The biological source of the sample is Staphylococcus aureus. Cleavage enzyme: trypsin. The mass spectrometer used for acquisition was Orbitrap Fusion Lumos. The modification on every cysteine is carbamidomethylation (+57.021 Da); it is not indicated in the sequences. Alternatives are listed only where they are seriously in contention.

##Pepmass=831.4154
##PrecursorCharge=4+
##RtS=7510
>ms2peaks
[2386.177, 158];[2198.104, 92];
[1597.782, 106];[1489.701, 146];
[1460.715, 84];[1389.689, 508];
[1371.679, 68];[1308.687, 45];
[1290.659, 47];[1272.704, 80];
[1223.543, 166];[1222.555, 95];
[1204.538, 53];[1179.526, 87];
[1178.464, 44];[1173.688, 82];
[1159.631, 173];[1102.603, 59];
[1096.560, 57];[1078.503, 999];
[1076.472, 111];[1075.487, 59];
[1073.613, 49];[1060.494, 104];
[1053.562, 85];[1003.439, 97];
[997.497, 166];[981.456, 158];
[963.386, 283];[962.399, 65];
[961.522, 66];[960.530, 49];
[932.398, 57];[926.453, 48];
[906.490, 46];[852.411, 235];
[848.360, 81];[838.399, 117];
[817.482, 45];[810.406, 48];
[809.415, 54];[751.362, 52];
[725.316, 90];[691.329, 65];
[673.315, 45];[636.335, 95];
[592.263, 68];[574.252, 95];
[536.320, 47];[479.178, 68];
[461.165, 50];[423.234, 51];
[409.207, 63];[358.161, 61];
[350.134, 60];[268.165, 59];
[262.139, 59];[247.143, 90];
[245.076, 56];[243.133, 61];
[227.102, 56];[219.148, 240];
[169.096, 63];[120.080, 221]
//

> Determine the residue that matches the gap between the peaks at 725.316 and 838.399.
A difference of 113.083 is observed; it matches leucine or isoleucine (L/I), residue mass 113.084.

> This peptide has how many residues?
30 residues long.

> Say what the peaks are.
262.139	y2
409.207	y3
636.335	y5
751.362	y6
852.411	y7
981.456	y8
1078.503	y9
1389.689	y12
1460.715	y13
1597.782	y14
2198.104	y20
2386.177	y22
247.143	b2
725.316	b6
838.399	b7
1060.494	y9-H2O
1371.679	y12-H2O
1290.659	y24-H2O^2
219.148	a2
810.406	a7
169.096	AP internal
227.102	PE internal
243.133	EL internal
245.076	DE internal
350.134	SFD internal
358.161	DEL internal
423.234	TIHA internal
479.178	SFDE internal
120.080	imm F

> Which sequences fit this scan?
FVSFDELVSTSDAITIHAPLTPETDNLFDK (confidence 99%)